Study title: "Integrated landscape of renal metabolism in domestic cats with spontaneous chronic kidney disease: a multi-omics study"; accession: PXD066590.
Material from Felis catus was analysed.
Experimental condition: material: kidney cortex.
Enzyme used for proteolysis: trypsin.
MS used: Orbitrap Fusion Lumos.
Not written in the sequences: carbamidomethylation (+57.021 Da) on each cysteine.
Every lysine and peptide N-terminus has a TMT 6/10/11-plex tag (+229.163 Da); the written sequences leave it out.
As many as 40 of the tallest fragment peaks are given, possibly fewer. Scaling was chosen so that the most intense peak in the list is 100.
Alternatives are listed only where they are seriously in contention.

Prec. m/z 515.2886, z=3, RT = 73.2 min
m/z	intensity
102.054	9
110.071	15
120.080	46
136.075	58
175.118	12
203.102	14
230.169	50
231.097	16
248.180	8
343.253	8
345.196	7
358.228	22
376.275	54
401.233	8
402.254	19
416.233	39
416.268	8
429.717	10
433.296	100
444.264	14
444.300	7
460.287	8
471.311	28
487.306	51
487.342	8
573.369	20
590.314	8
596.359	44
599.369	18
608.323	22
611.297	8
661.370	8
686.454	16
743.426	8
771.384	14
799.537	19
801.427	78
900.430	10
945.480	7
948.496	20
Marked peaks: 120.080 is imm F, 136.075 is imm Y, 230.169 is intact tag, 358.228 is b1, 376.275 is y1, 416.268 is y2-NH3, 433.296 is y2, 471.311 is b2, 596.359 is y3, 599.369 is b3, 743.426 is y4, 801.427 is b5, 945.480 is y6, 948.496 is b6
Assignment: QLQSDFYGK (firm, 99%)
Modifications: only the fixed ones
Molecular formula: C65[13C]8H112N14[15N]2O20
Monoisotopic mass: 1542.8448 Da
Precursor error: -0.5 ppm
Share of listed intensity explained: 59%
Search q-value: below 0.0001
Protein: Early endosome antigen 1 (EEA1, A0ABI7XHW7)
Organism: Felis catus
Stretches of unproven order: S4-D5